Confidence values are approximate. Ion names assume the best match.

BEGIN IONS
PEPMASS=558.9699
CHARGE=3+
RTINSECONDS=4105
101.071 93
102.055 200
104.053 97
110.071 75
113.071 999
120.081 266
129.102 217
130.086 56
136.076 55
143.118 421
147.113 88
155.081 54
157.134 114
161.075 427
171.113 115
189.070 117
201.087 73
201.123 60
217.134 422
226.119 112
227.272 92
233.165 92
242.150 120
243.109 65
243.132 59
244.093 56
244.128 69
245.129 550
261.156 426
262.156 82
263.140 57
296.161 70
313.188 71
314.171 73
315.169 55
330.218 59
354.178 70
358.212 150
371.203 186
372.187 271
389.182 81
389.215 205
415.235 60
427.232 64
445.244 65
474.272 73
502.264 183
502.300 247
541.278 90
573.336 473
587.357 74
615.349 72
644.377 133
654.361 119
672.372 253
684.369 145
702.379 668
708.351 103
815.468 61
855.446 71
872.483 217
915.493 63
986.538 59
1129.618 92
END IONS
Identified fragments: 147.113: y1+, 261.156: y2+, 389.215: y3+, 502.300: y4+, 573.336: y5+, 702.379: y6+, 815.468: y7+, 872.483: y8+, 1129.618: y11+, 189.070: b2+, 129.102: y1-H2O+, 130.086: y1-NH3+, 244.128: y2-NH3+, 371.203: y3-H2O+, 372.187: y3-NH3+, 684.369: y6-H2O+, 161.075: a2+, 296.161: int IEA-H2O, 313.188: int ALQ, 314.171: int IEA, 315.169: int SGIG, 358.212: int PFI, 427.232: int ALQN, 445.244: int PFIS, 502.264: int PFISG, 615.349: int PFISGI, 101.071: Q immonium, 102.055: E immonium, 104.053: M immonium, 120.081: F immonium
Rank 1: GMPFISGIGIEALQNK [0.99]
Mods: none | Calculated monoisotopic mass: 1673.8811 Da | Error: +4.1 ppm | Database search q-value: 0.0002 | Residues the ladder does not order: G1-M2, P3-I5, S6-I8

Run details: Peptides were generated by digestion with trypsin. The data were collected using HCD fragmentation.